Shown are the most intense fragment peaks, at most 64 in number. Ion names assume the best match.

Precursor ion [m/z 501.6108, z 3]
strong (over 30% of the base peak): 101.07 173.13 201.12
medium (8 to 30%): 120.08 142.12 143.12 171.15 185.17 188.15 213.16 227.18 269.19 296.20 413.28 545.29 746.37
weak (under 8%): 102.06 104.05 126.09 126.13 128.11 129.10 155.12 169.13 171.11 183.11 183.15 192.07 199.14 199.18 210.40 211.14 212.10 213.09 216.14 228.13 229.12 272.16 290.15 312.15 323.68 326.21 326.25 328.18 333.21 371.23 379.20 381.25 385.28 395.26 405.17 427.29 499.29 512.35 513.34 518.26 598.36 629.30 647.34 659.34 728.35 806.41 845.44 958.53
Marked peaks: imm. Q = 101.07, imm. F = 120.08, y(1)-H2O = 129.10, b(3) = 272.16, y(3) = 333.21, b(4) = 371.23, b(5) = 499.29, y(5) = 545.29, b(6) = 598.36, y(6) = 659.34, y(7) = 806.41, b(9) = 958.53
Possible peptides:
1) TGIVQVVFNPDVSK	0.90
Mods: none; Share of listed intensity explained: 16%; Bonds covered: 8 of 13; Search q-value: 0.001; From protein: Aspartate--tRNA(Asp/Asn) ligase (aspS, O32038); Observed mass: 1501.811 Da

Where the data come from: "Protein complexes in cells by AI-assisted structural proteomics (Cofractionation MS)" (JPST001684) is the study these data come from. The sample originates from Bacillus subtilis subsp. subtilis str. 168. The sample: strain: 168. enzyme=trypsin. What were the spectra measured on? Q Exactive.